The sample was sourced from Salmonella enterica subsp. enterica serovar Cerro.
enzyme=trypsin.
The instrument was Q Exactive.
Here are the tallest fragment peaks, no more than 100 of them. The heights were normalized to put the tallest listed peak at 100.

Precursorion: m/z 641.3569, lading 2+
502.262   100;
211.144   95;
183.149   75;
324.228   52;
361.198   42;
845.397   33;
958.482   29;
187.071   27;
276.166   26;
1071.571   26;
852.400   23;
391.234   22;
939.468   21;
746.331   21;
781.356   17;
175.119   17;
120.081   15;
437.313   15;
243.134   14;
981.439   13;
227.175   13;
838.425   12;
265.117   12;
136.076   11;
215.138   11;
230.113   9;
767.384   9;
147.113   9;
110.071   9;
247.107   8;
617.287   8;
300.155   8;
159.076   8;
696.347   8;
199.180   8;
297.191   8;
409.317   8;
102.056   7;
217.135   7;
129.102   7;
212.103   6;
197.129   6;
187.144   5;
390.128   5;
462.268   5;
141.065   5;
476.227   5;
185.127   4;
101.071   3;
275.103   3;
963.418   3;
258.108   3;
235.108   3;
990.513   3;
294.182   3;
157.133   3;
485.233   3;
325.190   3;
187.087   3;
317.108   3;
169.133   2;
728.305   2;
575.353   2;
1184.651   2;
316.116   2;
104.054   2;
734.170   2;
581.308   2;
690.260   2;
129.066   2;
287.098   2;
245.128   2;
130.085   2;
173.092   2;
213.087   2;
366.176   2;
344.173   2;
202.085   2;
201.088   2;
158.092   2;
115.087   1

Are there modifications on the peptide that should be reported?
No modifications to list.

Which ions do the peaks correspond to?
m/z 175.119: y1 +R
m/z 276.166: y2 +T
m/z 502.262: y4 +PE
m/z 617.287: y5 +D
m/z 746.331: y6 +E
m/z 845.397: y7 +V
m/z 958.482: y8 +L
m/z 1071.571: y9 +L
m/z 1184.651: y10 +L
m/z 211.144: b2 +PL
m/z 324.228: b3 +L
m/z 437.313: b4 +L
m/z 158.092: y1-NH3
m/z 485.233: y4-NH3
m/z 183.149: a2
m/z 409.317: a4
m/z 199.180: int. LL-CO
m/z 213.087: int. DP
m/z 227.175: int. LL
m/z 102.056: immonium E

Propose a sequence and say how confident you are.
1. PLLLVEDPETR (0.99)